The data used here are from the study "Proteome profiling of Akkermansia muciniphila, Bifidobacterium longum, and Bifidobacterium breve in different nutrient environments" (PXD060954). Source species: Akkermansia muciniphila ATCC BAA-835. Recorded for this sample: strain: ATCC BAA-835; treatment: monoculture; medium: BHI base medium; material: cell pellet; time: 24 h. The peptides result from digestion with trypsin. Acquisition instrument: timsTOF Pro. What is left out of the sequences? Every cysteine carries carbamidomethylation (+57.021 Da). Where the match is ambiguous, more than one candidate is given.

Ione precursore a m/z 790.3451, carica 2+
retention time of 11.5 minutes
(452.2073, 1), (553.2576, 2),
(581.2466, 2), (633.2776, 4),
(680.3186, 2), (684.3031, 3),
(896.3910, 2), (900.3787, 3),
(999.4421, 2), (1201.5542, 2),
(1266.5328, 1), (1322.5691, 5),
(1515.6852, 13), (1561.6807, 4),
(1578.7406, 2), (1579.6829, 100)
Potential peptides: {"AWGHEVTDMGTM[Oxidation]TK": "moderate, 80%", "AWGHEVTDM[Oxidation]GTMTK": "very low, 15%"}
From protein: Serine hydroxymethyltransferase (glyA, B2UM06) | Residues: 32-45 | Protein's organism: Akkermansia muciniphila
Annotated peaks, taking the likeliest candidate: 452.2073 b4 | 553.2576 y5 | 581.2466 b5 | 633.2776 y11++ | 680.3186 b6 | 684.3031 y6 | 896.3910 b8 | 900.3787 y8 | 999.4421 y9 | 1201.5542 y11-CH4SO | 1322.5691 y12 | 1579.6829 precursor